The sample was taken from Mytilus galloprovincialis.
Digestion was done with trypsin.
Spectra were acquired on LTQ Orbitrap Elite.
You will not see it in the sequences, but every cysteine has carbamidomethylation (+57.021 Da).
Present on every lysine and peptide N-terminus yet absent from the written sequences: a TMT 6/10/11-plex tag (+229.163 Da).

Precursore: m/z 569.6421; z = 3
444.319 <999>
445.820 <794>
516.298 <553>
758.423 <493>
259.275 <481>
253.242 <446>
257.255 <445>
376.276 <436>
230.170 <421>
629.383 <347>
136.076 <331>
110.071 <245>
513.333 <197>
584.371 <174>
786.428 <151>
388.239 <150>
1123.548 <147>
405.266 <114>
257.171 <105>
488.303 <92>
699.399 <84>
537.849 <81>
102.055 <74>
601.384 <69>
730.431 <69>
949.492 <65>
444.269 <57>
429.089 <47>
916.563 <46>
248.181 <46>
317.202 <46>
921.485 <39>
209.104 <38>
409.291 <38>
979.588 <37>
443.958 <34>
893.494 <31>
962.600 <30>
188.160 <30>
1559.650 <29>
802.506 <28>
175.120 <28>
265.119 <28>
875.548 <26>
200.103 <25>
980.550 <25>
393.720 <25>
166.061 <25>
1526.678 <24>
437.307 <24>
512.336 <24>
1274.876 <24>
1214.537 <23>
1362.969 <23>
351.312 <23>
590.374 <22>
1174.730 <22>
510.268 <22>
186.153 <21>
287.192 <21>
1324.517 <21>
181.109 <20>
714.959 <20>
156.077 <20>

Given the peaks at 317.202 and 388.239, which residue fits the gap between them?
Gap: 71.037 | Match: alanine (A) | Residue mass: 71.037

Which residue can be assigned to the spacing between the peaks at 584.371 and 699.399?
A gap of 115.028 fits aspartate (D), residue mass 115.027.

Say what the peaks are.
516.298 -> b3, 758.423 -> b5, 376.276 -> y1, 230.170 -> whole tag, 629.383 -> b4, 136.076 -> Imm-Y, 110.071 -> Imm-H, 513.333 -> y2, 584.371 -> y3, 786.428 -> y5, 388.239 -> b2, 1123.548 -> b8, 257.171 -> y2++, 488.303 -> a3, 699.399 -> y4, 102.055 -> Imm-E, 601.384 -> a4, 730.431 -> a5, 949.492 -> y6, 317.202 -> b1, 921.485 -> b6, 209.104 -> int(AH), 893.494 -> a6, 200.103 -> int(AQ), 393.720 -> y5++, 181.109 -> int(AH-CO)

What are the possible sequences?
#1 SAQLEYSDAHK, 99%

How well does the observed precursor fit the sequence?
Calculated m/z: 569.6420; error: +0.2 ppm.

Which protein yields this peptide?
26S proteasome regulatory subunit RPN3 (MGAL_10B088474, A0A8B6GHX0), residues 303 to 313.

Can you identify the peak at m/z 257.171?
Assignment for m/z 257.171: y2++, i.e. the last 2 residues (HK), charge 2+.